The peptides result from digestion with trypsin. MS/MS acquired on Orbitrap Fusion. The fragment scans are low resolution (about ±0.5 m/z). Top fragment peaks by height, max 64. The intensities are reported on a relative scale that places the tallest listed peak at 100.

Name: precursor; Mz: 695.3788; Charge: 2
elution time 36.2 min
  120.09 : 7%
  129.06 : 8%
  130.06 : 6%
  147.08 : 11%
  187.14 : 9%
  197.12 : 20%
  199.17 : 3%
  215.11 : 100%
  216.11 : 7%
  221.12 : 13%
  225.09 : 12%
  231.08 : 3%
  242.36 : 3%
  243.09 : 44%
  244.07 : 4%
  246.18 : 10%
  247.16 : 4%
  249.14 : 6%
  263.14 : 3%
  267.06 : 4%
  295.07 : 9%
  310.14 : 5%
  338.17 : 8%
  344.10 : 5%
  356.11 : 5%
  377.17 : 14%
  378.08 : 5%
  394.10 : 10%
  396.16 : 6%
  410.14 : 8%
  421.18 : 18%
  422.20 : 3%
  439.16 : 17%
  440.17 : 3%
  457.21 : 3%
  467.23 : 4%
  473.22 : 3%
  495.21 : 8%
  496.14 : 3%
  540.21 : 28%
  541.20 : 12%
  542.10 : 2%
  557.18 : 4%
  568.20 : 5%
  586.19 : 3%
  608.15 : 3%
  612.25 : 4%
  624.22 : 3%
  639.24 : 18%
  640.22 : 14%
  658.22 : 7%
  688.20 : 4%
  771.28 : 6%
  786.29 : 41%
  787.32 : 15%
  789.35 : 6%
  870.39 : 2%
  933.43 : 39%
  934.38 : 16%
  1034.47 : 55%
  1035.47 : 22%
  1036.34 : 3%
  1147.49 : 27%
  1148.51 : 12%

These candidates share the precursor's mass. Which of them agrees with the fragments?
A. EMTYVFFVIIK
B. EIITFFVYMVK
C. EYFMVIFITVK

Answer: B
Totals of matched b and y ions: 4 for A, 14 for B and 4 for C.

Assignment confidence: 0.99
Peak labels: 120.09 (imm F); 129.06 (y1-H2O); 147.08 (y1); 215.11 (a2); 225.09 (b2-H2O); 243.09 (b2); 246.18 (y2); 338.17 (b3-H2O); 356.11 (b3); 377.17 (y3); 378.08 (y3 13C); 439.16 (b4-H2O); 457.21 (b4); 467.23 (y7(2+)); 540.21 (y4); 541.20 (y4 13C); 586.19 (b5-H2O); 639.24 (y5); 786.29 (y6); 787.32 (y6 13C); 933.43 (y7); 934.38 (y7 13C); 1034.47 (y8); 1035.47 (y8 13C); 1147.49 (y9); 1148.51 (y9 13C)